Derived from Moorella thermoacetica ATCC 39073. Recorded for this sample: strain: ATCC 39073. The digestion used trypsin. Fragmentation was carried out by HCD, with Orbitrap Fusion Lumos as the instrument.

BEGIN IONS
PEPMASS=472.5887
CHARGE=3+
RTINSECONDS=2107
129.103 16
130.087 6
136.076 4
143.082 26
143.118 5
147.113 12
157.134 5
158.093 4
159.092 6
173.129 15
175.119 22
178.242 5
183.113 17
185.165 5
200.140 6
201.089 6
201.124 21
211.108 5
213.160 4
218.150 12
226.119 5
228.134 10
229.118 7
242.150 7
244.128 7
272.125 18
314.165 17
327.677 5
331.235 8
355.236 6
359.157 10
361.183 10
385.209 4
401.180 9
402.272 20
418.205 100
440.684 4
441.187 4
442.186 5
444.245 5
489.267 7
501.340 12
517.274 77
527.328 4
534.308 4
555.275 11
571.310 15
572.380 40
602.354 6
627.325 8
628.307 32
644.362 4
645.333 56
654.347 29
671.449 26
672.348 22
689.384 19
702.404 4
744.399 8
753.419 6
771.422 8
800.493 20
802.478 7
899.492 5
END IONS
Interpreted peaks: y1 175.119 | y3 361.183 | y4 418.205 | y5 517.274 | y6 645.333 | y7 744.399 | b2 244.128 | b3 359.157 | b5 571.310 | b7 771.422 | b8 899.492 | y1-NH3 158.093 | y4-NH3 401.180 | y4-NH3++ 201.089 | y6-H2O 627.325 | y6-NH3 628.307 | y6-H2O++ 314.165 | b2-H2O 226.119 | b6-H2O 654.347 | b6-H2O++ 327.677 | b7-H2O 753.419 | internal VT-CO 173.129 | internal VT-H2O 183.113 | internal LV-CO 185.165 | internal VQ-CO 200.140 | internal VT 201.124 | internal LV 213.160 | internal VQ 228.134 | internal DL 229.118
Peptide matches: {"DKDLVTVQVGGER": "very high, 99%"}
Modified residues: none; Chemical formula: C59H102N18O22; Precursor mass error: +1.9 ppm; Matched intensity: 59%; Backbone bonds with an ion: 9 of 12; Measured neutral mass: 1414.744 Da; Stretches of unproven order: D1-K2, L4-V5, G11-E12
Likely interfering peptide: AAEVAVALAK [z=2] - b2 143.082 | y1 147.113 | y2 218.150 | b3 272.125 | y3 331.235 | y4 402.272 | y5 501.340 | y6 572.380 | y7 671.449 | y8 800.493